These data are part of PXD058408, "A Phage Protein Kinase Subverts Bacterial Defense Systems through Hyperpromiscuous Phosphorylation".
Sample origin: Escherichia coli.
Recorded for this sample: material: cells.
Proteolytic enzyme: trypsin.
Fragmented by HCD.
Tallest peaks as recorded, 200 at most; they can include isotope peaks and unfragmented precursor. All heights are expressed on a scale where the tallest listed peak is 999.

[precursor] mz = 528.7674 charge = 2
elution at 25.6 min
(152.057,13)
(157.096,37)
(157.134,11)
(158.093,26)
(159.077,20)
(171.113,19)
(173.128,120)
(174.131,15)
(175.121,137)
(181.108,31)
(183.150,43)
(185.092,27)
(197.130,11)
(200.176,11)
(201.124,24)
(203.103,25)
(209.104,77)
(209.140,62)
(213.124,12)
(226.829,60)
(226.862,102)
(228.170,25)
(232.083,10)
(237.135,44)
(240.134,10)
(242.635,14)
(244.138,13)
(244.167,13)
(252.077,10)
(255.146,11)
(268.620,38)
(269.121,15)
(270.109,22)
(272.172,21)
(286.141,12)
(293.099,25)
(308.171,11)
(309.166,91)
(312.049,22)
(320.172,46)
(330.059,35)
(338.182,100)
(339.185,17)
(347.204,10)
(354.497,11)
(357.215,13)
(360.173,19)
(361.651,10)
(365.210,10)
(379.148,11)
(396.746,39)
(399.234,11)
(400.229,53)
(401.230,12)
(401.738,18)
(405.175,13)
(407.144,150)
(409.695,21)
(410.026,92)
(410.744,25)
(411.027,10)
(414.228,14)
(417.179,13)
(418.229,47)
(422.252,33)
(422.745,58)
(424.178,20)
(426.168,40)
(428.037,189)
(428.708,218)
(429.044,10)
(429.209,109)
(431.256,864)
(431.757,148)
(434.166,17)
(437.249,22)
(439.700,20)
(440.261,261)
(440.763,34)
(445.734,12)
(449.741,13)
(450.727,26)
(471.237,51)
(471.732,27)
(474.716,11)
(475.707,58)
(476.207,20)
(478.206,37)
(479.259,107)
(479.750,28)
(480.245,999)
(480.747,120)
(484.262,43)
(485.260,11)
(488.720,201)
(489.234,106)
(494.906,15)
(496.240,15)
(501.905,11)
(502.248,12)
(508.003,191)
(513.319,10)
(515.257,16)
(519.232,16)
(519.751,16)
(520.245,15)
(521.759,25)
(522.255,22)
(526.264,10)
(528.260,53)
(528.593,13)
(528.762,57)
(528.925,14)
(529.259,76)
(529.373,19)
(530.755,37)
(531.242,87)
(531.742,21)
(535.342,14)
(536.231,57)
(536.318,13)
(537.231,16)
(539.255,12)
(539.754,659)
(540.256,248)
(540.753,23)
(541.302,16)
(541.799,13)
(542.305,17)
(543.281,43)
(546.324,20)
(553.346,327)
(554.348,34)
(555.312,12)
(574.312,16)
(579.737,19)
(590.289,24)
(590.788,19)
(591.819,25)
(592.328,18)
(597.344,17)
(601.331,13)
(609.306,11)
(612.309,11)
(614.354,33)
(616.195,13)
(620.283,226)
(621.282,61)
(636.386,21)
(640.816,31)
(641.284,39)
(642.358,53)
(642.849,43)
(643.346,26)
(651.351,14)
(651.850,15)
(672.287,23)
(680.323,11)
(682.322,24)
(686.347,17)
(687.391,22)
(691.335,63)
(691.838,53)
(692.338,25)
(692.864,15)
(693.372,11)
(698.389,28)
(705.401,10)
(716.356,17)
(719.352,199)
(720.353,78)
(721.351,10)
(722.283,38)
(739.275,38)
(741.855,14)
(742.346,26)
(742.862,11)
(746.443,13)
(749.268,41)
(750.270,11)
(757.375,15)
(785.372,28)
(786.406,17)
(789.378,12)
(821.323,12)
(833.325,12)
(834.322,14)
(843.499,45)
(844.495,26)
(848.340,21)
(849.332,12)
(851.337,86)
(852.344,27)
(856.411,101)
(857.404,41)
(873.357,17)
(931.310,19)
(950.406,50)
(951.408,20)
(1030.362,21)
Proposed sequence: SIHVMQGER
Estimated probability: 0.95
Modifications: none
Molecular formula: C43H73N15O14S
Calculated monoisotopic mass: 1055.5182 Da
Intensity explained: 16%
Backbone bonds with an ion: 5 of 8
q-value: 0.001
Protein match: Chaperone protein HscA (hscA, P0A6Z2)
Residues: 434-442
Precursor neutral mass: 1055.520 Da
Residues the ladder does not order: S1-I2, Q6-E8
Assigned peaks:
158.09,y1-NH3
173.13,a2
174.13,a2 isotope
175.12,y1
201.12,b2
320.17,b3-H2O
338.18,b3
339.19,b3 isotope
360.17,y6++
428.71,y7++
429.21,y7++ isotope
437.25,b4
471.24,y4-H2O
489.23,y4
520.25,parent-NH3++
620.28,y5
621.28,y5 isotope
719.35,y6
720.35,y6 isotope
721.35,y6 2nd isotope
856.41,y7